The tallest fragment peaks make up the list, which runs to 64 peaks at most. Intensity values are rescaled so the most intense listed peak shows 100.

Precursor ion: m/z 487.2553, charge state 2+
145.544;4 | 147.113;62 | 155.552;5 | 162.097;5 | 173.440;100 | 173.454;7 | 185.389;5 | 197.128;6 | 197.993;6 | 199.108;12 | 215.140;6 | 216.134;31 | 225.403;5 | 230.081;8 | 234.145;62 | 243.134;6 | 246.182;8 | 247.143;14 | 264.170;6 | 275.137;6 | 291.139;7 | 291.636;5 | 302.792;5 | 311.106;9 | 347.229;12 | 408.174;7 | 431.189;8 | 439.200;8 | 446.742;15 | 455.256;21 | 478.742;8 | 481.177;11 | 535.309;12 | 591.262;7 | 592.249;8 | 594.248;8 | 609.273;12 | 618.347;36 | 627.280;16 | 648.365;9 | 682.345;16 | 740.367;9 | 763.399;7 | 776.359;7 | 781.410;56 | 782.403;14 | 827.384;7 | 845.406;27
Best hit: KYM[Oxidation]STISK
Probability: 99%
PTMs: oxidation on M3 | Chemical formula: C42H72N10O14S | Precursor mass error: +1.1 ppm | Explained intensity: 59% | Bond coverage: 6 of 7 | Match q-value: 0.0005 | Protein match: ATP-dependent DNA helicase PcrA (pcrA, Q18D66) | Protein's organism: Clostridioides difficile | Neutral mass: 972.496 Da | Residues the ladder does not order: S4-T5
Peak labels:
- y1 +K, 147.113
- y2 +S, 234.145
- y3 +I, 347.229
- y5 +ST, 535.309
- y6 +M[Oxidation], 682.345
- y7 +Y, 845.406
- b3 +KYM[Oxidation], 439.200
- b5 +ST, 627.280
- b6 +I, 740.367
- y2-H2O, 216.134
- y6-CH4SO, 618.347
- y7-CH4SO, 781.410
- b2-NH3, 275.137
- b5-H2O, 609.273
- b7-CH4SO, 763.399
- a2, 264.170
- prec-CH4SO 2+, 455.256
- prec-NH3 2+, 478.742
- internal TI-H2O, 197.128
- internal TI, 215.140
- internal YM[Oxidation], 311.106

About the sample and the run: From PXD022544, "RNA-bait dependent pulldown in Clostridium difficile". Material from Clostridioides difficile 630 was analysed. Bait RNAs coupled to adaptor-biotin streptavidin Dynabeads M-270; lysate applied, washed, eluted with LDS sample buffer; LC-MS/MS on Orbitrap Fusion. The digest was prepared with trypsin. How were the spectra acquired? On Orbitrap Fusion, using HCD.